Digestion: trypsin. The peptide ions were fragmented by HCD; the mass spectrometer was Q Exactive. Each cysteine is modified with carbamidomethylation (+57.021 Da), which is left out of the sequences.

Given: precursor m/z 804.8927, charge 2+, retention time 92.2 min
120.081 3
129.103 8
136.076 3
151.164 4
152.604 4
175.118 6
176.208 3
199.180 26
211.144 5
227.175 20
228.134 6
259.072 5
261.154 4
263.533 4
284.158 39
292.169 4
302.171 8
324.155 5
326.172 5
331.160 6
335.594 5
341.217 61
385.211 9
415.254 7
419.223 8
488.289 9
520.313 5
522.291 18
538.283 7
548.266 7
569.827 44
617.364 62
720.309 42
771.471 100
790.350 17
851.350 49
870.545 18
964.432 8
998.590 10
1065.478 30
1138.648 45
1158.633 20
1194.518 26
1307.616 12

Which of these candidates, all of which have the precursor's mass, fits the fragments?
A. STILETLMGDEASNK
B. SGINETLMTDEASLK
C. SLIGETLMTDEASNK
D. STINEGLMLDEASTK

A, namely STILETLMGDEASNK.

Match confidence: 0.99
Fragment assignments: y2 = 261.154; y4 = 419.223; y5 = 548.266; y7 = 720.309; y8 = 851.350; y9 = 964.432; y10 = 1065.478; y11 = 1194.518; y12 = 1307.616; b3 = 302.171; b4 = 415.254; y1-H2O = 129.103; y3-NH3 = 331.160; b3-H2O = 284.158